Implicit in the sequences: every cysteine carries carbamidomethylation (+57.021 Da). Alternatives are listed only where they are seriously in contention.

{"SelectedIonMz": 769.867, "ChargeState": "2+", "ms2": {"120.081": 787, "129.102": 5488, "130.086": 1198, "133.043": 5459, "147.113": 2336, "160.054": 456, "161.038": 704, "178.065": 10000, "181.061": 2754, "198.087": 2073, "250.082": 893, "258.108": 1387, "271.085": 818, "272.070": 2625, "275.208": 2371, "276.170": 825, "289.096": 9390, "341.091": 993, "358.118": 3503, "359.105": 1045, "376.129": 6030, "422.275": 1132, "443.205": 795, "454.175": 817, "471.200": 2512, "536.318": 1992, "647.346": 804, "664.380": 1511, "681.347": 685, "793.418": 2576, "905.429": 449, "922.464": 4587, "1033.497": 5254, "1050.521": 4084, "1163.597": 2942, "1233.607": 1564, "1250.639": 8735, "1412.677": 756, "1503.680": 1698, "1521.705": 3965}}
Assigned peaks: {"y1+ +K": 147.113, "y2+ +K": 275.208, "y3+ +F": 422.275, "y4+ +N": 536.318, "y5+ +Q": 664.380, "y6+ +E": 793.418, "y7+ +E": 922.464, "y8+ +Q": 1050.521, "y9+ +L": 1163.597, "y10+ +S": 1250.639, "b2+ +CQ": 289.096, "b3+ +S": 376.129, "y1-H2O+": 129.102, "y1-NH3+": 130.086, "y5-NH3+": 647.346, "y7-NH3+": 905.429, "y8-NH3+": 1033.497, "y10-NH3+": 1233.607, "b2-H2O+": 271.085, "b2-NH3+": 272.070, "b3-H2O+": 358.118, "b3-NH3+": 359.105, "b4-H2O+": 471.200, "a1+": 133.043, "internal QE": 258.108, "internal FK": 276.170, "imm. F": 120.081}
Best hit: CQSLQEEQNFKK
Assignment confidence: very high
Modifications: only the fixed ones
Cleavages seen: 10 of 11
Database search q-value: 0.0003
Measured neutral mass: 1537.719 Da
Residues whose order the peaks leave open: C1-Q2

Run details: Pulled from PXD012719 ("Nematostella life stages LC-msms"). The sample was sourced from Nematostella vectensis. The study compares proteomes, especially toxin abundances, across life stages of the sea anemone Nematostella vectensis. Unfertilized eggs (4 replicates) were re-run separately from other stages to avoid carry-over of abundant adult toxins, and one adult female sample was re-run for comparability with the earlier dataset. The peptides result from digestion with trypsin. Analysis was carried out on Q Exactive. Peaks come from MaxQuant's processed lists, in which most multiply charged fragments are given as 1+.